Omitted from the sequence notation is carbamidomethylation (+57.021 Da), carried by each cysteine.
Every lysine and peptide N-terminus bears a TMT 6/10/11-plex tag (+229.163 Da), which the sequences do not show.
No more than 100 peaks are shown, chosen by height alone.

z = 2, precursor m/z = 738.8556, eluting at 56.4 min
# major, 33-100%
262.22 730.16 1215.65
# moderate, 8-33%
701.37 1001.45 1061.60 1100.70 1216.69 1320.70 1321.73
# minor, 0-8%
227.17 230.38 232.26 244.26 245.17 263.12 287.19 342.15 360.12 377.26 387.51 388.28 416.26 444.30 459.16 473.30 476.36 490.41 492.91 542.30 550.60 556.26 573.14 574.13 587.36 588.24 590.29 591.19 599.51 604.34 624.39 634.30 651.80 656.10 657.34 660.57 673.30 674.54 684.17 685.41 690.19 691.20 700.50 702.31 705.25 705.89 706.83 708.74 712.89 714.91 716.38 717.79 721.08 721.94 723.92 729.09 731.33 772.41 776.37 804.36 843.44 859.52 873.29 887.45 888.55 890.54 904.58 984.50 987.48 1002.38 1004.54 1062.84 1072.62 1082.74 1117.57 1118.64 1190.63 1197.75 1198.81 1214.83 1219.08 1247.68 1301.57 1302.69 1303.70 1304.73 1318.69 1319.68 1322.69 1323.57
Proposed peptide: GEGNNWNVDSR
Conf.: 99%
Molecular formula: C58[13C]4H94N19[15N]O22; Share of listed intensity explained: 71%; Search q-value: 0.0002; Source protein: Protein transport protein SEC13 (PAPYR_3823, A0ABQ8ULM1); Protein's organism: Paratrimastix pyriformis; Precursor neutral mass: 1475.697 Da; Order not fixed by the main ion series: G3-N4
Matched peaks:
- y2-NH3, 245.17
- y2, 262.22
- b1, 287.19
- a2, 388.28
- b2, 416.26
- b4, 587.36
- b4 13C, 588.24
- y5, 590.29
- y5 13C, 591.19
- b5, 701.37
- b5 13C, 702.31
- precursor-H2O++, 730.16
- y6, 776.37
- a6, 859.52
- b6, 887.45
- b6 13C, 888.55
- y7, 890.54
- b7, 1001.45
- b7 13C, 1002.38
- y9, 1061.60
- b8, 1100.70
- b9, 1215.65
- b9 13C, 1216.69
- b10, 1302.69
- b10 13C, 1303.70

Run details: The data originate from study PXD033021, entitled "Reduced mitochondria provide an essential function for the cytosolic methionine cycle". In terms of species, the sample is from Paratrimastix pyriformis. The study maps the subcellular proteome of the free-living anaerobic flagellate Paratrimastix pyriformis, which has reduced mitochondria, using LOPIT. Differential centrifugation fractions were TMT-labelled, pooled into one multiplex and split into high-pH reversed-phase fractions, to assign proteins to organelles including those of one-carbon folate metabolism. Sample details: material: cells; tmt channels: differential centrifugation subcellular fractions (LOPIT). Enzymatic digestion was performed using trypsin. Spectra were recorded on Orbitrap Fusion using CID fragmentation. MS2 resolution: low (0.5 m/z tolerance).